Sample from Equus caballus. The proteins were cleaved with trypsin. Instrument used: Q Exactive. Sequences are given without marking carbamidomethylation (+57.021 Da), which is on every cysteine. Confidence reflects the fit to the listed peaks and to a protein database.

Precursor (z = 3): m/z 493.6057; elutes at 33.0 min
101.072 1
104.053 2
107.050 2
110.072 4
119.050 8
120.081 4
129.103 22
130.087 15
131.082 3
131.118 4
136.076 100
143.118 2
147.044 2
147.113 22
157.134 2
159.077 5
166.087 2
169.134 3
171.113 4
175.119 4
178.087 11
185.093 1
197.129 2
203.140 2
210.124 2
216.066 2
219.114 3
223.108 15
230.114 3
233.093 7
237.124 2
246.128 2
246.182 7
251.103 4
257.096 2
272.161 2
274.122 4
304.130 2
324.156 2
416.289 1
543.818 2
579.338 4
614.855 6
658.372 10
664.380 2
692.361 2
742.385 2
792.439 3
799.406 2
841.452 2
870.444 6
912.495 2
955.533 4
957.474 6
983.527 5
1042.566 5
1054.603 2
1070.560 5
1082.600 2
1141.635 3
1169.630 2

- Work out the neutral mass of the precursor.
  M = (m/z − 1.00728) × 3 = 1477.795 Da.

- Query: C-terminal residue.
  That is lysine (K).

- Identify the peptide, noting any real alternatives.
  - YSAAVARGESAGLVK [99%]

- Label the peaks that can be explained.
  y1-H2O (129.103); y1-NH3 (130.087); SA-CO internal (131.082); imm(Y) (136.076); AV-CO internal (143.118); y1 (147.113); SA internal (159.077); AV internal (171.113); a2 (223.108); SAA internal (230.114); b2-H2O (233.093); y2 (246.182); b2 (251.103); b3-H2O (304.130); y4 (416.289); y11 2+ (543.818); y12 2+ (579.338); y13 2+ (614.855); y14 2+ (658.372)

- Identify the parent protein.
  Inter-alpha-trypsin inhibitor heavy chain 4 (ITIH4, A0A3Q2H3F6), residues 181 to 195.